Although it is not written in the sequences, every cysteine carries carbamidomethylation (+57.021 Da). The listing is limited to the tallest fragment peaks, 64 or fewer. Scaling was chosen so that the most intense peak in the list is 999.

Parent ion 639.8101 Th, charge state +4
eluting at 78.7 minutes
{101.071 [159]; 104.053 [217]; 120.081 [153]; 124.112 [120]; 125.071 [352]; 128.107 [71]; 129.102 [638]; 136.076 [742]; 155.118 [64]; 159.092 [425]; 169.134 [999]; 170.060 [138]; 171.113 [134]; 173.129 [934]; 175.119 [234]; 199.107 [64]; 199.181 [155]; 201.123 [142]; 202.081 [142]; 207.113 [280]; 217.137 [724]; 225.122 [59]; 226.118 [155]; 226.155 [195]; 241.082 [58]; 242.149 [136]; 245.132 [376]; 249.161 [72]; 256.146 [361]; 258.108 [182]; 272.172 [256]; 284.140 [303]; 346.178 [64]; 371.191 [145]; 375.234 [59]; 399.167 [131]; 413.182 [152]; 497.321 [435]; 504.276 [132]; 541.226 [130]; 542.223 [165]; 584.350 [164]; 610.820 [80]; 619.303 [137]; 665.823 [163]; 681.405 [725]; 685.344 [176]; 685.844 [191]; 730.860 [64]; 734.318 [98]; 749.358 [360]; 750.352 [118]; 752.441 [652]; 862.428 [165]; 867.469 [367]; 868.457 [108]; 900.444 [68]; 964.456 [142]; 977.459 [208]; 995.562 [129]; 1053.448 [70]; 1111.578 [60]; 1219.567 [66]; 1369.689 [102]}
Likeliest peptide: LMTPWEESNVMQDKDAPSPKPR
Match probability: 99%
Mods: none; Elemental formula: C110H174N30O36S2; Calculated mass: 2555.2148 Da; Error: -1.4 ppm; Bond coverage: 12 of 21; Source protein: Palmdelphin (PALMD, Q9NP74); Protein positions: 347-368; Protein's organism: Homo sapiens
Peaks accounted for:
{101.071 [159] [immonium Q]; 104.053 [217] [immonium M]; 120.081 [153] [?]; 124.112 [120] [?]; 125.071 [352] [?]; 128.107 [71] [?]; 129.102 [638] [?]; 136.076 [742] [?]; 155.118 [64] [?]; 159.092 [425] [immonium W]; 169.134 [999] [?]; 170.060 [138] [?]; 171.113 [134] [?]; 173.129 [934] [?]; 175.119 [234] [y1]; 199.107 [64] [?]; 199.181 [155] [?]; 201.123 [142] [?]; 202.081 [142] [?]; 207.113 [280] [?]; 217.137 [724] [a2]; 225.122 [59] [?]; 226.118 [155] [?]; 226.155 [195] [?]; 241.082 [58] [?]; 242.149 [136] [?]; 245.132 [376] [b2]; 249.161 [72] [y4++]; 256.146 [361] [?]; 258.108 [182] [?]; 272.172 [256] [y2]; 284.140 [303] [?]; 346.178 [64] [b3]; 371.191 [145] [?]; 375.234 [59] [?]; 399.167 [131] [?]; 413.182 [152] [internal PWE]; 497.321 [435] [y4]; 504.276 [132] [?]; 541.226 [130] [?]; 542.223 [165] [internal PWEE]; 584.350 [164] [y5]; 610.820 [80] [y11-H2O++]; 619.303 [137] [?]; 665.823 [163] [?]; 681.405 [725] [y6]; 685.344 [176] [y12++]; 685.844 [191] [y12++ 13C]; 730.860 [64] [?]; 734.318 [98] [?]; 749.358 [360] [?]; 750.352 [118] [?]; 752.441 [652] [y7]; 862.428 [165] [?]; 867.469 [367] [y8]; 868.457 [108] [?]; 900.444 [68] [?]; 964.456 [142] [y17++]; 977.459 [208] [?]; 995.562 [129] [y9]; 1053.448 [70] [?]; 1111.578 [60] [?]; 1219.567 [66] [?]; 1369.689 [102] [y12]}

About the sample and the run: Sample species: Homo sapiens. Recorded for this sample: strain: HUVEC (primary human umbilical vein endothelial cells); material: endothelial cells; extract: cytoplasmic protein fraction; treatment: untreated control; method: Q Exactive, data-dependent acquisition, label-free. The sample was digested using trypsin. Precursor fragmentation: HCD.